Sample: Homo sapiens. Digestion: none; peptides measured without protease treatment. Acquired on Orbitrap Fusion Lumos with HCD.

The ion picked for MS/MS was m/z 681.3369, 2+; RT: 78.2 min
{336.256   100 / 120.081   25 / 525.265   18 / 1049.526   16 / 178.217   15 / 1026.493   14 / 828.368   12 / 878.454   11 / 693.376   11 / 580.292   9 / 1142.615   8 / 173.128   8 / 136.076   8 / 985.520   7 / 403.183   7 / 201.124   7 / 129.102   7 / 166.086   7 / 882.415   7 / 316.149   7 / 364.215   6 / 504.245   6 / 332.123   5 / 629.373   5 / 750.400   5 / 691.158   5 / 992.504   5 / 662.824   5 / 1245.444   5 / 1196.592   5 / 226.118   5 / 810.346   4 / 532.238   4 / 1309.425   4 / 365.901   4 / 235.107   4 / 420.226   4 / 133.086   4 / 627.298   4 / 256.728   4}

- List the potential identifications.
  RYM[+15.9949]ILGQNGFF
Reliability: 99%

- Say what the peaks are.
  120.08 = F immonium | 136.08 = Y immonium | 166.09 = y1 | 525.27 = b9^2 | 580.29 = b4 | 693.38 = b5 | 750.40 = b6 | 878.45 = b7 | 985.52 = b9-CH4SO | 992.50 = b8 | 1049.53 = b9 | 1196.59 = b10

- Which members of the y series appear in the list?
  y1.

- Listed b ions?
  b4, b5, b6, b7, b8, b9 and b10.

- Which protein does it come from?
  Phosphoglucomutase-like protein 5 (PGM5, Q15124), residues 298 to 308.

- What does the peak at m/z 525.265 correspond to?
  The signal at m/z 525.265 is annotated b9^2: the first 9 residues (RYMILGQNG), charge 2+.